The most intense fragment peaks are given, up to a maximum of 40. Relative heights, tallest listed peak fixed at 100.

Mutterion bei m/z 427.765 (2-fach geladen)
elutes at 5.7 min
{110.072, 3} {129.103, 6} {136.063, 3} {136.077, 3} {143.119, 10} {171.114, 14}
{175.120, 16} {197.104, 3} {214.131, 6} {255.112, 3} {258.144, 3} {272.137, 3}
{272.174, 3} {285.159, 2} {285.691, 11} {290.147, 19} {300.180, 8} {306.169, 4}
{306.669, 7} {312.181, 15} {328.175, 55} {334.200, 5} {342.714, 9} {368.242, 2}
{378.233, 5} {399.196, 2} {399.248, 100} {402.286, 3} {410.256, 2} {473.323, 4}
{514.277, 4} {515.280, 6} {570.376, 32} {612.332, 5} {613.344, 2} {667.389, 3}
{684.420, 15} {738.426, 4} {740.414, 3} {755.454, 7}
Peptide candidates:
1) VANPAKVR - 99%
Molecular formula: C37H67N13O10; Theoretical neutral mass: 853.5134 Da; Intensity explained: 34%; Bond coverage: 6 of 7; Species: Acididesulfobacillus acetoxydans
Ion assignments:
{110.072, 3}(unassigned) {129.103, 6}(unassigned) {136.063, 3}(unassigned) {136.077, 3}(unassigned) {143.119, 10}(a2) {171.114, 14}(b2)
{175.120, 16}(y1) {197.104, 3}(unassigned) {214.131, 6}(unassigned) {255.112, 3}(unassigned) {258.144, 3}(unassigned) {272.137, 3}(unassigned)
{272.174, 3}(unassigned) {285.159, 2}(b3) {285.691, 11}(y5²⁺) {290.147, 19}(unassigned) {300.180, 8}(unassigned) {306.169, 4}(unassigned)
{306.669, 7}(unassigned) {312.181, 15}(unassigned) {328.175, 55}(unassigned) {334.200, 5}(y6-NH3²⁺) {342.714, 9}(y6²⁺) {368.242, 2}(unassigned)
{378.233, 5}(y7²⁺) {399.196, 2}(unassigned) {399.248, 100}(unassigned) {402.286, 3}(y3) {410.256, 2}(unassigned) {473.323, 4}(y4)
{514.277, 4}(unassigned) {515.280, 6}(unassigned) {570.376, 32}(y5) {612.332, 5}(unassigned) {613.344, 2}(unassigned) {667.389, 3}(y6-NH3)
{684.420, 15}(y6) {738.426, 4}(y7-NH3) {740.414, 3}(unassigned) {755.454, 7}(y7)

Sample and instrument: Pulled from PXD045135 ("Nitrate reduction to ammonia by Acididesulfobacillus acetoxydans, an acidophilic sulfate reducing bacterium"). The biological source of the sample is Acididesulfobacillus acetoxydans. Sample conditions: strain: DSM 29876; material: cells; medium: anoxic basal medium with glycerol and yeast extract; time: mid-exponential phase; treatment: sulfate as electron acceptor (20 mM sulfate). The protein sample was treated with trypsin for digestion. MS instrument: Orbitrap Exploris 480 | fragmentation: HCD.